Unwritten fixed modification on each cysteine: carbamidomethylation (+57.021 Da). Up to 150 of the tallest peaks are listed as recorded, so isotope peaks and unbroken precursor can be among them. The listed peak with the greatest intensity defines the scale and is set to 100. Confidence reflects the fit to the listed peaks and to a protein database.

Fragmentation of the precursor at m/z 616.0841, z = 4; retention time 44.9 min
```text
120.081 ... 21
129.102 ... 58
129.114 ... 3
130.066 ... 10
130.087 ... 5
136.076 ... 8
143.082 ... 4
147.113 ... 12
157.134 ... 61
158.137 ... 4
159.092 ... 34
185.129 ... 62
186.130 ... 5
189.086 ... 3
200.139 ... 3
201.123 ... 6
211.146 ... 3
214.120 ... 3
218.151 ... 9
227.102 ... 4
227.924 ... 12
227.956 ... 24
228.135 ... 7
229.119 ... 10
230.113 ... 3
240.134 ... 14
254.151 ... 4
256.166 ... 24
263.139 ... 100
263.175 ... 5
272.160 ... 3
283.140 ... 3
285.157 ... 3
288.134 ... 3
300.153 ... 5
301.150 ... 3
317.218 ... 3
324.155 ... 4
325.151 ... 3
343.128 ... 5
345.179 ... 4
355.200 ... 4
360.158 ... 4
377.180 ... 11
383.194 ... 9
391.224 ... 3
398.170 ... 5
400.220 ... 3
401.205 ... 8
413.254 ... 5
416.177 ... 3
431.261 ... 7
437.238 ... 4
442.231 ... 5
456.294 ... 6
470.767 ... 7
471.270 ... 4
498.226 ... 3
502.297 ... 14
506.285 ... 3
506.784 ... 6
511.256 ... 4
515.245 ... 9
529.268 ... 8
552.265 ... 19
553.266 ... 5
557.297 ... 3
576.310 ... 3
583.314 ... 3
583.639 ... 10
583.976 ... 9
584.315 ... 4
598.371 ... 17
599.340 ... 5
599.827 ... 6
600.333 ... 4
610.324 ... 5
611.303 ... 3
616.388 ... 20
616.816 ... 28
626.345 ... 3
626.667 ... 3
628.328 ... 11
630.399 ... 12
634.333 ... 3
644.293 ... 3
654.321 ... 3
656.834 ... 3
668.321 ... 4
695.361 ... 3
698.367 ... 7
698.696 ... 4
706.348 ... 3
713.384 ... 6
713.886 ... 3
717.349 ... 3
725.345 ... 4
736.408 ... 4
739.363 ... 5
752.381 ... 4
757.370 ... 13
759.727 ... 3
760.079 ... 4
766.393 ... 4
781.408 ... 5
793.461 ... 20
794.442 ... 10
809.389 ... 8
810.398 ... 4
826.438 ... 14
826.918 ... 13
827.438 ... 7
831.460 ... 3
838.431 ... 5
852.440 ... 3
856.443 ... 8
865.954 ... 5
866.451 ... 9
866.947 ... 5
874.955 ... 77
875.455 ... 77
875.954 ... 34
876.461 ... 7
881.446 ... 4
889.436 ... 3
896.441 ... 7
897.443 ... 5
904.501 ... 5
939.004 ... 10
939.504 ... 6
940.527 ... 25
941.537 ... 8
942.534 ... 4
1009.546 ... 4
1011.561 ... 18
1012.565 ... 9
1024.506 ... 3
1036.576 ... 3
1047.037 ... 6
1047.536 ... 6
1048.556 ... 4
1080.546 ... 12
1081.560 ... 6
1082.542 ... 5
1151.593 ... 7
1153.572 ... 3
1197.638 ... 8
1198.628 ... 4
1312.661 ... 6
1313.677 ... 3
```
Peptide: LAALSEKPPEIDWAFYKANVAK
Match probability: 0.99
Formula: C116H177N27O32; Matched intensity: 59%; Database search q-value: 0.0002; Taxon: Heterocephalus glaber; Stretches of unproven order: L1-A2, S5-E6, P9-E10
Fragment annotation: [(120.081, "F immonium"), (129.102, "y1-H2O"), (130.087, "y1-NH3"), (136.076, "Y immonium"), (143.082, "int AA"), (147.113, "y1"), (157.134, "a2"), (158.137, "a2 13C"), (159.092, "W immonium"), (185.129, "b2"), (186.130, "b2 13C"), (200.139, "y2-H2O"), (201.123, "y2-NH3"), (214.120, "int NV"), (218.151, "y2"), (227.102, "int PE"), (229.119, "int ID"), (254.151, "int ALS-H2O"), (256.166, "b3"), (272.160, "int ALS"), (285.157, "int ANV"), (317.218, "y3"), (324.155, "int PPE"), (345.179, "int SEK"), (355.200, "int EKP"), (401.205, "int ALSE"), (413.254, "y4-H2O"), (431.261, "y4"), (437.238, "int PPEI"), (442.231, "int SEKP"), (470.767, "y8^2"), (471.270, "y8^2 13C"), (502.297, "y5"), (506.285, "y9^2"), (552.265, "int PPEID"), (553.266, "int PPEID 13C"), (583.639, "y15^3"), (583.976, "y15^3 13C"), (584.315, "y15^3 13C2"), (626.345, "y16^3"), (630.399, "y6"), (656.834, "y11^2"), (698.367, "y18^3"), (698.696, "y18^3 13C"), (713.384, "y12^2"), (713.886, "y12^2 13C"), (759.727, "y20^3"), (793.461, "y7"), (826.438, "y14^2"), (865.954, "y15-H2O^2"), (866.451, "y15-NH3^2"), (866.947, "y15-NH3^2 13C"), (874.955, "y15^2"), (875.455, "y15^2 13C"), (875.954, "y15^2 13C2"), (876.461, "y15^2 13C3"), (939.004, "y16^2"), (939.504, "y16^2 13C"), (940.527, "y8"), (941.537, "y8 13C"), (942.534, "y8 13C2"), (1011.561, "y9"), (1012.565, "y9 13C"), (1036.576, "b10"), (1047.037, "y18^2"), (1047.536, "y18^2 13C"), (1197.638, "y10"), (1312.661, "y11")]

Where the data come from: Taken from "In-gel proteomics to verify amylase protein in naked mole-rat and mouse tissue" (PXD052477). The study's record names Mus musculus and Heterocephalus glaber. Conditions of this sample: extract: in-gel tryptic digest. The digesting enzyme was trypsin. These are HCD spectra acquired on Orbitrap Exploris 480.